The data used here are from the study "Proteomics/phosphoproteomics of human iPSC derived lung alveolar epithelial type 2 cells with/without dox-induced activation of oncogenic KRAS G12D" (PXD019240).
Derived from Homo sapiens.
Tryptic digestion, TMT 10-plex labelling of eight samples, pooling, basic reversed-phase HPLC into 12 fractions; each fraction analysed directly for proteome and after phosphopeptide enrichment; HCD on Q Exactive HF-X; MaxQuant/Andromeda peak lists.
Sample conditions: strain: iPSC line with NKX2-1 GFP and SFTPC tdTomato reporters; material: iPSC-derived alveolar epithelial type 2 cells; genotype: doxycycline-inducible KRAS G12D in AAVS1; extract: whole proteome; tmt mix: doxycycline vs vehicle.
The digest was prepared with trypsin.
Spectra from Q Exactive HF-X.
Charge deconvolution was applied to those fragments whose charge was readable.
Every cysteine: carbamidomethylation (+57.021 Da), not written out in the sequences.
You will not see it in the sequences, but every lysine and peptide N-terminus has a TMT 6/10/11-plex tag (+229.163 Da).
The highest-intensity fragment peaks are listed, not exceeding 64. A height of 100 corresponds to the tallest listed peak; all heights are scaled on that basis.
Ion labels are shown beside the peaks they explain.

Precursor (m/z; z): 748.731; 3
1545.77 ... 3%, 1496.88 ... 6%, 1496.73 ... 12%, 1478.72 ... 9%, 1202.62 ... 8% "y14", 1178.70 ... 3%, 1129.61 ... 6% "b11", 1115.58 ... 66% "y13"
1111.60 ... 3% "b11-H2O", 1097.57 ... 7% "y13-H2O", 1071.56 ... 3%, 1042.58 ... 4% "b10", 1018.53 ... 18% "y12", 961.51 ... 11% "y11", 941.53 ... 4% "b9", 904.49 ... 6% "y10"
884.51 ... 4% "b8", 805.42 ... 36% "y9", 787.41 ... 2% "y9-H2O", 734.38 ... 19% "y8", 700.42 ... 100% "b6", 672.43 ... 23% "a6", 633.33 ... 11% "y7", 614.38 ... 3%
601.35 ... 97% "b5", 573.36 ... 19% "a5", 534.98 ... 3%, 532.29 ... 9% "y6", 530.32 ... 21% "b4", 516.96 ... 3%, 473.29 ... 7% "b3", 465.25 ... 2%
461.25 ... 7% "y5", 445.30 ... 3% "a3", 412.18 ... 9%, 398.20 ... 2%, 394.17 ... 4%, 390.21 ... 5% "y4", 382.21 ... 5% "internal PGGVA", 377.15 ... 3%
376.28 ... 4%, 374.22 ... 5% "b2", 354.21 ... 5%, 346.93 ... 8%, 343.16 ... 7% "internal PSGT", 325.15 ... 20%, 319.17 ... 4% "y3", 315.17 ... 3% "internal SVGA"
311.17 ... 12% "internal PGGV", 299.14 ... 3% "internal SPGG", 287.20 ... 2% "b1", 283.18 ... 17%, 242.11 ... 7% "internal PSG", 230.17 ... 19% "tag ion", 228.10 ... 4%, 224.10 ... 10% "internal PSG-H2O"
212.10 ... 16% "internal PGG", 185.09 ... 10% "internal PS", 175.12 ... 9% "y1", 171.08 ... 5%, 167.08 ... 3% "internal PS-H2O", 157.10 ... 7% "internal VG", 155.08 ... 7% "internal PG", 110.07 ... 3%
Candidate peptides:
1. GSVGAVPSGTSPGGVATTAAAGSR: almost certain, 99%
PTMs: only the fixed ones
Monoisotopic mass: 2243.1709 Da
Explained intensity: 83%
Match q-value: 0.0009
Source protein: NF-X1-type zinc finger protein NFXL1 (NFXL1, Q6ZNB6)
Protein positions: 40-63
Organism: Homo sapiens
Observed mass: 2243.171 Da